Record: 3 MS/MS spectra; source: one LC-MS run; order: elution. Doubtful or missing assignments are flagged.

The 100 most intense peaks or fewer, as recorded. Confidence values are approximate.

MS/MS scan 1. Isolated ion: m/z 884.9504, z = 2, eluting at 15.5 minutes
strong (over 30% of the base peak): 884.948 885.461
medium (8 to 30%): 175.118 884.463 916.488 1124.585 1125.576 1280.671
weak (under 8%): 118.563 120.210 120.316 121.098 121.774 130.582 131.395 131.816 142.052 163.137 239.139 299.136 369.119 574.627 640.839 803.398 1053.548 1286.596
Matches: {"ATSGTAGVAHLNQTAVDR": 0.90}
Mods: none
Peak identities: 175.118 is y1, 299.136 is b4-H2O, 640.839 is y12^2+, 803.398 is y7, 884.948 is precursor^2+, 916.488 is y8, 1053.548 is y9, 1124.585 is y10, 1280.671 is y12

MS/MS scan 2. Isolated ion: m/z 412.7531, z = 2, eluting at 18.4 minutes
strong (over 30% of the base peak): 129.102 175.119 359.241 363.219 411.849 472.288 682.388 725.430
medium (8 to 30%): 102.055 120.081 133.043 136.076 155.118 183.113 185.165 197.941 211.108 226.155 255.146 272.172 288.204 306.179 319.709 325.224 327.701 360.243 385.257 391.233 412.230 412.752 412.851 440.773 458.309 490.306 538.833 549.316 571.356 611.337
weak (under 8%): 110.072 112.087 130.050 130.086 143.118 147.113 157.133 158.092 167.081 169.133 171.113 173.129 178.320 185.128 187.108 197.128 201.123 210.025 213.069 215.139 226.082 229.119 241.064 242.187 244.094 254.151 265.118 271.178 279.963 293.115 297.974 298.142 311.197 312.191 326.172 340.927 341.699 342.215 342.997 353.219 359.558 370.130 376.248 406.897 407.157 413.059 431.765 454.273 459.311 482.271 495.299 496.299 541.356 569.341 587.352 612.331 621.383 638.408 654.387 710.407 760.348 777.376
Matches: unidentified

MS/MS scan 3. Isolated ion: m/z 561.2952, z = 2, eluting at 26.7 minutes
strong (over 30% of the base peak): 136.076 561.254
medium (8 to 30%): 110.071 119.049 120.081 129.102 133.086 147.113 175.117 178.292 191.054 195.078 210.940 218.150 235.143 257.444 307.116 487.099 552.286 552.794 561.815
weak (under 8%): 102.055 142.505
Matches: unassigned

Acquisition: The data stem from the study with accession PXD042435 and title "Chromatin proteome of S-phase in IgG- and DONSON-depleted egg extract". The biological source of the sample is Xenopus laevis. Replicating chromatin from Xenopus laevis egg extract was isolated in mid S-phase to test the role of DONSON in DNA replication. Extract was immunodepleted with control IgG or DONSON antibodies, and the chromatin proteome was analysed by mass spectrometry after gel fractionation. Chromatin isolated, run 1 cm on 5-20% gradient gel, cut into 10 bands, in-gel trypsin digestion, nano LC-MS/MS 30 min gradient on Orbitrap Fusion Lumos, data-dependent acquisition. Conditions of this sample: material: egg extract replicating chromatin; fraction: band 06. For digestion, trypsin was used. The mass spectrometer used for acquisition was Orbitrap Fusion Lumos.